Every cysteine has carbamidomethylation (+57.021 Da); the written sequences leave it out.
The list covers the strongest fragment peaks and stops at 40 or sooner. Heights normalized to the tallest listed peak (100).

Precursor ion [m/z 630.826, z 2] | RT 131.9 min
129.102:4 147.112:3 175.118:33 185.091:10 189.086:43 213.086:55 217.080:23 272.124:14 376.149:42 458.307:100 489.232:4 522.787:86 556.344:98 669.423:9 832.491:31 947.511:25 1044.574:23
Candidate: SEPDYLPALQK
Estimated confidence: 99%
Formula: C57H89N13O19
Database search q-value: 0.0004
Source protein: Cell division topological specificity factor (minE, Q88M43)
Position in protein: 35-45
Measured neutral mass: 1259.637 Da
Residues whose order the peaks leave open: S1-E2, P7-Q10
Assigned peaks:
129.102 4 y1-H2O+
147.112 3 y1+
175.118 33 ?
185.091 10 int(PD-CO)
189.086 43 a2+
213.086 55 int(PD)
217.080 23 b2+
272.124 14 ?
376.149 42 int(PDY)
458.307 100 ?
489.232 4 int(PDYL)
522.787 86 y9++
556.344 98 y5+
669.423 9 y6+
832.491 31 y7+
947.511 25 y8+
1044.574 23 y9+

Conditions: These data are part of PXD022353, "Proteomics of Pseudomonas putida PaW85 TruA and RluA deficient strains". The sample was taken from Pseudomonas putida KT2440. Conditions of this sample: strain: PaW85 (KT2440 isogenic); material: whole cells; genotype: wild type; medium: M9 glucose + casamino acids; time: mid-log phase. The peptides come from proteins digested with trypsin. Measurements were performed with LTQ Orbitrap XL as the instrument.